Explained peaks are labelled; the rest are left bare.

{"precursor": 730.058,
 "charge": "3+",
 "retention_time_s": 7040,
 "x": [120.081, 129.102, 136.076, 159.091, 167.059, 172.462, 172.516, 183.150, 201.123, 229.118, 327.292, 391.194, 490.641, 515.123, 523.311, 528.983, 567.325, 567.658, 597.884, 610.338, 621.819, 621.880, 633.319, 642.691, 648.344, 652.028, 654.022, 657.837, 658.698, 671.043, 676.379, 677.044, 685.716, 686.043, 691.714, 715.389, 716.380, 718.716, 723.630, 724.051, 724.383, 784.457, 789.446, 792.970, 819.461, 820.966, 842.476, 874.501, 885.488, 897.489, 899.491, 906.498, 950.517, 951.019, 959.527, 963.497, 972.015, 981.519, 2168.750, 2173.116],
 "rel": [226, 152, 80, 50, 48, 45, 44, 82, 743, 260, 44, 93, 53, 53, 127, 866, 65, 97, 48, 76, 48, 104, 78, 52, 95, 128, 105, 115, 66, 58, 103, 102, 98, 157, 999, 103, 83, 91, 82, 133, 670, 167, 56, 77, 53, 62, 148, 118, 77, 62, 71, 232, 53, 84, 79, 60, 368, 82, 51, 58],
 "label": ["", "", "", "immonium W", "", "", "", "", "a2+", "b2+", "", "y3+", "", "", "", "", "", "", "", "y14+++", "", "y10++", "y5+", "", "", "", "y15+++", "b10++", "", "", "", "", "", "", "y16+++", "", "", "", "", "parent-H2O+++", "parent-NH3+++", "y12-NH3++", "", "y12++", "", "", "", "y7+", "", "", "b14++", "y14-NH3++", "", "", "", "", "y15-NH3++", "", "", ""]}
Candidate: DIMEDWRLVRKLLERTD
Certainty: highly likely, 90%
PTMs: none
Formula: C95H158N28O29S
Matched intensity: 51%
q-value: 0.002
Protein match: Breast cancer metastasis-suppressor 1-like protein (LOC113503653, A0A7E5WMY6)
Residues: 210-226
Protein's organism: Trichoplusia ni
Observed mass: 2187.152 Da
Order taken from the database: E4-D5, W6-R7, L8-R10, K11-L12, L13-E14, R15-D17

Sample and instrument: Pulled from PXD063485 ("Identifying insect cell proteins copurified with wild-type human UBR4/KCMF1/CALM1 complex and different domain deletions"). Species: Trichoplusia ni. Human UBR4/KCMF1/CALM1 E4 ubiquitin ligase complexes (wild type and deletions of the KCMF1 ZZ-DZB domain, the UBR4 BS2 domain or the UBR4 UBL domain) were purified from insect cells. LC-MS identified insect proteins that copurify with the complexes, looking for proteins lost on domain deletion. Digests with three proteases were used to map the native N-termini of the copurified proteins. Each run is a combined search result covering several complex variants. Digested with Asp-N. Mass spectrometer: Orbitrap Exploris 480. Fragmentation method: HCD.